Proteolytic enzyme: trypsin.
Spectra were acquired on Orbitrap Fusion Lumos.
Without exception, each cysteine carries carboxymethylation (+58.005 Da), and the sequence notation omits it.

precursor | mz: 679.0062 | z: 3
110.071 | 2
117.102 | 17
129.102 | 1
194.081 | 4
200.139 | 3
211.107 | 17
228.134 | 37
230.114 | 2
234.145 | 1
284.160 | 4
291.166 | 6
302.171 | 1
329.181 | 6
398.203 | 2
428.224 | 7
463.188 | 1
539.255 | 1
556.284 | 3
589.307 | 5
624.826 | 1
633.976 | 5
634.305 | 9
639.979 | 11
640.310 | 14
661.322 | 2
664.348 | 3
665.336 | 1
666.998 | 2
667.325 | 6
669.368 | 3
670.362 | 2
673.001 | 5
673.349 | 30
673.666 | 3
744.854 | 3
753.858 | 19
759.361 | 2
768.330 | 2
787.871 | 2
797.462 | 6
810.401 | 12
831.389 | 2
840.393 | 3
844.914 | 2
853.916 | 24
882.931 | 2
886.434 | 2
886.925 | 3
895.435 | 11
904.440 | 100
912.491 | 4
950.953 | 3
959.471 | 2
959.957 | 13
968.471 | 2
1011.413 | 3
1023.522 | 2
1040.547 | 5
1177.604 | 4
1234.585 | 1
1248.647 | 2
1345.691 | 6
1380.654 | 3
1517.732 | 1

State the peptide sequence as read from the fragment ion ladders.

The 3+ precursor at m/z 679.0062 corresponds to a neutral mass of 2033.997 Da.

y-ion ladder, read starting at the C-terminus, from H2O plus a proton (19.018):
y2 234.145: +215.127 = a mass that would fit K + S
y3 291.166: +57.021 = G
y4 428.224: +137.058 = H
y5 556.284: +128.060 = Q
y6 669.368: +113.084 = L/I
y7 797.462: +128.094 = K
y8 912.491: +115.029 = D
y9 1040.547: +128.056 = Q
y10 1177.604: +137.057 = H
y11 1248.647: +71.043 = A
y12 1345.691: +97.044 = P
From the last y ion up to MH+: 689.31 = unidentified residues

b ladder as read from the N-terminus, with a proton (1.007) as the base:
b2 228.134: +227.127 = a mass that would fit A + R, or L/I + N, or Q + V
b3 329.181: +101.047 = T

Across the two ladders, b 329.181 to the complement of y 1345.691: 361.14 = unidentified residues

Putting the steps together: (227.127 Da)T(361.14 Da)PAHQDKLQHG(215.127 Da). This is not a full sequence. Mass does not tell L from I, so L stands for either.

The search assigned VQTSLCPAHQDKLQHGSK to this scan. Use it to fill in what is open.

227.127: VQ, 227.127 by calculation
361.14: SLC[Carboxymethyl], 361.131 by calculation
215.127: SK, 215.127 by calculation
Peptide mass: 2033.995 Da (calculated).

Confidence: 99%
Peak identities: 234.145 [y2], 291.166 [y3], 428.224 [y4], 556.284 [y5], 669.368 [y6], 797.462 [y7], 912.491 [y8], 1040.547 [y9], 1177.604 [y10], 589.307 [y10 2+], 1248.647 [y11], 624.826 [y11 2+], 1345.691 [y12], 673.349 [y12 2+], 753.858 [y13 2+], 810.401 [y14 2+], 853.916 [y15 2+], 904.440 [y16 2+], 968.471 [y17 2+], 228.134 [b2], 329.181 [b3], 129.102 [y1-H2O], 539.255 [y5-NH3], 1023.522 [y9-NH3], 664.348 [y12-H2O 2+], 744.854 [y13-H2O 2+], 844.914 [y15-H2O 2+], 895.435 [y16-H2O 2+], 959.471 [y17-H2O 2+], 959.957 [y17-NH3 2+], 211.107 [b2-NH3], 398.203 [b4-H2O], 840.393 [b8-H2O], 200.139 [a2], 673.001 [p-H2O 3+], 230.114 [internal QT], 284.160 [internal TSL-H2O], 302.171 [internal TSL], 463.188 [internal TSLC], 110.071 [imm H]